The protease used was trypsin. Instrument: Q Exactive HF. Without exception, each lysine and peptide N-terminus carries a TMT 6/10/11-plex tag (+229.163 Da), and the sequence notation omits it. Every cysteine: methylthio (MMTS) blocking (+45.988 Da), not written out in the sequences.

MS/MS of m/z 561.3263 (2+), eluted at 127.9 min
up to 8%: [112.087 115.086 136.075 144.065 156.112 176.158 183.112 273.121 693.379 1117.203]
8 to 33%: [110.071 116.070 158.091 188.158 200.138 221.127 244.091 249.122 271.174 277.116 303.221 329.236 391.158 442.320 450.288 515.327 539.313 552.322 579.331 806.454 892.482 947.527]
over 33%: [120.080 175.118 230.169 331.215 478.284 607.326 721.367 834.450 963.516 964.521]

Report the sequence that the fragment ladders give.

A precursor at m/z 561.3263 with charge 2+ means a neutral mass of 1120.638 Da.

Here is the b series, read from the N-terminus and starting from a proton (1.007):
b1 331.215: +330.208 = T with the terminal +229.16
b2 478.284: +147.069 = F
b3 607.326: +129.042 = E
b4 721.367: +114.041 = N
b5 834.450: +113.083 = L/I
b6 947.527: +113.077 = L/I
Remaining mass between the last b ion and MH+ - H2O: 156.11 = R

The matching peptide is TFENIIR; 1120.644 Da is its calculated mass. Caveat: nothing in these steps tells L from I.

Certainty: good, 95%
Fragment matches: imm. R-NH3 = 112.087, imm. F = 120.080, y_1-NH3 = 158.091, y_1 = 175.118, tag ion = 230.169, int(EN) = 244.091, int(FE-CO) = 249.122, y_2-NH3 = 271.174, int(FE) = 277.116, a_1 = 303.221, b_1 = 331.215, int(FEN) = 391.158, a_2 = 450.288, b_2 = 478.284, y_4 = 515.327, precursor-H2O++ = 552.322, a_3 = 579.331, b_3 = 607.326, b_4 = 721.367, a_5 = 806.454, b_5 = 834.450, b_6 = 947.527